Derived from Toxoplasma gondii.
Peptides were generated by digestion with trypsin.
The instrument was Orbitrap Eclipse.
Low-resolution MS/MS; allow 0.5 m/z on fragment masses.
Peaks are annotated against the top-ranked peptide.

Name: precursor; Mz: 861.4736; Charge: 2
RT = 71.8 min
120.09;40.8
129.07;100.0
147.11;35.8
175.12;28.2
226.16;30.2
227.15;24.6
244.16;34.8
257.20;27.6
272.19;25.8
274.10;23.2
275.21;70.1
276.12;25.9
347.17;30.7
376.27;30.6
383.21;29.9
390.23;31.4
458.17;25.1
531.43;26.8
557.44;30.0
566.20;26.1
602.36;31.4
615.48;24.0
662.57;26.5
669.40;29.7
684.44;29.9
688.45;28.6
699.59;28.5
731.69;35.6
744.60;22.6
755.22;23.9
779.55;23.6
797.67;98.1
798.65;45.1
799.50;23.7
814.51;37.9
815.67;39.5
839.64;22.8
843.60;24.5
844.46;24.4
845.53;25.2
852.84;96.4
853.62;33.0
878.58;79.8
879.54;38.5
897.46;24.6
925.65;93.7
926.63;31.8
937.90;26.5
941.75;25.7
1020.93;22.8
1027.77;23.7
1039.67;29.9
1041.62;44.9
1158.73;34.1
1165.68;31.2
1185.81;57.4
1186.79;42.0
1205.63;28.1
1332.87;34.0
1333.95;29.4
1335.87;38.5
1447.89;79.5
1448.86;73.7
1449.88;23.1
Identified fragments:
147.11 → y1 +K
275.21 → y2 +K
390.23 → y3 +D
684.44 → y5 +FF
797.67 → y6 +I
1165.68 → y10
557.44 → b4
925.65 → b8
1185.81 → b10 +IF
1332.87 → b11 +F
1447.89 → b12 +D
257.20 → y2-H2O
383.21 → b3-H2O
779.55 → y6-H2O or b13-H2O++
852.84 → precursor-H2O++
120.09 → Imm-F
798.65 → y6 iso1
926.63 → b8 iso1
1186.79 → b10 iso1
1333.95 → b11 iso1
1448.86 → b12 iso1
Peptide call: ITWRPGVDIFFDKK
Estimated probability: 0.99
PTMs: none
Molecular formula: C83H124N20O20
Monoisotopic mass: 1720.9301 Da
Error: +1.5 ppm
Explained intensity: 43%
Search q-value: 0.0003
Residues whose order the peaks leave open: I1-R4, P5-D8